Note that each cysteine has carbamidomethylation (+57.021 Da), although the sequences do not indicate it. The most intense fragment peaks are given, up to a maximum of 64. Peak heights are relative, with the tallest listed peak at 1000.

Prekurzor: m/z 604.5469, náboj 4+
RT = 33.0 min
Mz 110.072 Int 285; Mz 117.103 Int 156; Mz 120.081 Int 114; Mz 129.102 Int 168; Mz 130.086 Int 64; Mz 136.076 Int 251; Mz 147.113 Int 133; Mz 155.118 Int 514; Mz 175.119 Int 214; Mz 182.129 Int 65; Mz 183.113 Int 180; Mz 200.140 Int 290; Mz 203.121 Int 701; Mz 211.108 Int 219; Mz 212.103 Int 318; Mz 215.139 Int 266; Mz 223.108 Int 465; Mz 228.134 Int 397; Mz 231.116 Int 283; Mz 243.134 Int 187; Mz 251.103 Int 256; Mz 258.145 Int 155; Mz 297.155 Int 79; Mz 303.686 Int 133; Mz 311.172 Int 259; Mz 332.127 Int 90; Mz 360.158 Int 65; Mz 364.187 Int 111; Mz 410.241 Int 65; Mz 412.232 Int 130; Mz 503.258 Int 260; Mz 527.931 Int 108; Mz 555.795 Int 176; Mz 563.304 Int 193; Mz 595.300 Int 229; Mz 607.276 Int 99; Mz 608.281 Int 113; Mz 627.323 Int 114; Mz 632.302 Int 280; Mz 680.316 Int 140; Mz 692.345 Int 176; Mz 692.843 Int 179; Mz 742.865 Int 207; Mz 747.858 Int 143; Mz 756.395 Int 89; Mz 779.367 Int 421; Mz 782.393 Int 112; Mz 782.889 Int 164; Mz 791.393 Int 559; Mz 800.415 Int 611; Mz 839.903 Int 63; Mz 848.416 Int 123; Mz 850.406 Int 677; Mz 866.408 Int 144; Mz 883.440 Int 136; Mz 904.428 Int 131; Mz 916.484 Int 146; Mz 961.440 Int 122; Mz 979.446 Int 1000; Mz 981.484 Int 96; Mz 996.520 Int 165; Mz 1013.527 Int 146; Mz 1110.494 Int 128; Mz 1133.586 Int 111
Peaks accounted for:
m/z 110.072: H immonium
m/z 129.102: y1-H2O
m/z 130.086: y1-NH3
m/z 136.076: Y immonium
m/z 147.113: y1
m/z 200.140: a2
m/z 211.108: b2-NH3
m/z 228.134: b2
m/z 258.145: y2-NH3
m/z 297.155: b3-H2O
m/z 364.187: int(SYL)
m/z 412.232: y3
m/z 527.931: y13+++
m/z 627.323: y5
m/z 692.345: y11++
m/z 692.843: y11++ isotope
m/z 742.865: y12++
m/z 782.393: y13-H2O++
m/z 782.889: y13-H2O++ isotope
m/z 791.393: y13++
m/z 839.903: y14-NH3++
m/z 848.416: y14++
m/z 866.408: y7-NH3
m/z 883.440: y7
m/z 904.428: y15-NH3++
m/z 996.520: y8
m/z 1133.586: y9
Interpretation: VQSYLENPTSYHLQQSQHQK
Est. probability: 99%
Elemental formula: C105H159N31O35; Error: -1.2 ppm; Explained intensity: 34%; Bond coverage: 11 of 19; Protein: Transcription factor EB (TFEB, P19484); Taxon: Homo sapiens

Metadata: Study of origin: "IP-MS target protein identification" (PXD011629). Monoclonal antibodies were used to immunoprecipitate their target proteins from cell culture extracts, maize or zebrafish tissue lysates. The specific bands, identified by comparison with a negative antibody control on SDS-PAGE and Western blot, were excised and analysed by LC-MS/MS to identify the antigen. Digest: trypsin. Spectra were acquired by HCD fragmentation.